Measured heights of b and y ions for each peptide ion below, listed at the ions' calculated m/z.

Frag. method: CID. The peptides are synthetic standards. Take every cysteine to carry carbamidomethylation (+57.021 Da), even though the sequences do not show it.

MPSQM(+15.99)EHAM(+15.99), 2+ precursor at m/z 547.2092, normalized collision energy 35
481.689, 9999 y8^2+
865.318, 2099 y7
433.163, 1500 y7^2+
464.686, 1300 b8^2+
962.371, 1300 y8
650.227, 1200 y5
429.168, 900 b7^2+
857.328, 900 b7
237.090, 600 y2
374.149, 600 y3
503.192, 600 y4
928.365, 600 b8
229.101, 500 b2
778.286, 400 y6
166.053, 300 y1
316.133, 300 b3
444.191, 200 b4
591.227, 200 b5
720.269, 200 b6
389.647, 100 y6^2+

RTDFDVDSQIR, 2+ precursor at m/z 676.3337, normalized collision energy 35
503.294, 9999 y4
849.374, 8100 b7
635.278, 5000 b5
717.389, 4599 y6
979.484, 3401 y8
373.183, 2400 b3
832.416, 1200 y7
618.321, 1100 y5
1064.464, 800 b9
734.347, 600 b6
1177.548, 600 b10
1195.559, 600 y10
1094.511, 400 y9
520.251, 300 b4
258.156, 200 b2
936.406, 200 b8
468.707, 100 b8^2+

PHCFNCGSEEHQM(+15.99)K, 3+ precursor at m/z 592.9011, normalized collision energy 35
771.792, 9999 y12^2+
561.221, 4421 y9^2+
235.119, 2420 b2
691.777, 1684 y11^2+
840.322, 1473 y13^2+
545.197, 1368 b9^2+
559.266, 1158 y4
678.248, 1053 b11^2+
742.278, 1053 b12^2+
816.292, 947 b6
688.308, 632 y5
817.351, 632 y6
618.243, 526 y10^2+
656.261, 526 b5
815.795, 526 b13^2+
395.150, 421 b3
481.206, 421 y8^2+
904.383, 421 y7
961.404, 421 y8
280.136, 316 y4^2+
294.148, 316 y2
344.658, 316 y5^2+
422.207, 316 y3
452.695, 316 y7^2+
480.676, 316 b8^2+
328.634, 211 b5^2+
408.649, 211 b6^2+
609.719, 211 b10^2+
873.313, 211 b7
1089.388, 211 b9
1121.435, 211 y9
1218.430, 211 b10
409.179, 105 y6^2+
960.345, 105 b8

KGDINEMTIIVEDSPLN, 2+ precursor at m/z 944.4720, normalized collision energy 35
1214.645, 9999 b11
1002.492, 9599 b9
1115.577, 9301 b10
773.368, 7099 y7
886.452, 6899 y8
1545.746, 5600 b14
674.299, 3401 y6
343.198, 3100 y3
1343.688, 2600 b12
788.361, 1999 b7
889.408, 1800 b8
1458.714, 1600 b13
878.445, 1300 b16^2+
657.320, 1200 b6
1100.583, 1200 y10
821.903, 1000 b15^2+
999.536, 1000 y9
430.230, 900 y4
1231.624, 800 y11
545.257, 600 y5
528.278, 300 b5
729.861, 300 b13^2+
414.235, 200 b4
558.292, 200 b10^2+
607.826, 200 b11^2+
672.347, 200 b12^2+
1360.667, 200 y12
1474.709, 200 y13